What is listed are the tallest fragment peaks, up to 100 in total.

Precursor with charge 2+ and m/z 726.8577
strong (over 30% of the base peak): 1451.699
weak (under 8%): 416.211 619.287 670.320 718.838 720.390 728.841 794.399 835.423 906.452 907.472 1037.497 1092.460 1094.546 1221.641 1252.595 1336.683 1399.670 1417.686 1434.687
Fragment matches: 720.390 (y5), 835.423 (y6 +D), 906.452 (y7 +A), 1037.497 (y8 +M), 1252.595 (y10 +SQ), 670.320 (y11 2+ +S), 416.211 (b4), 1092.460 (b10)
Candidates:
1. LSSQMADDMLK[+86.0368]K (confidence 0.35)
2. none of these (confidence 0.65)

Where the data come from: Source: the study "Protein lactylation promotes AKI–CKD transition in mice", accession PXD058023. Organism: Mus musculus. Sample conditions: material: kidney. Digestion protease: trypsin. The peptides were measured on timsTOF Pro. The peak lists were processed by MaxQuant, which moves fragments of known charge to their 1+ m/z.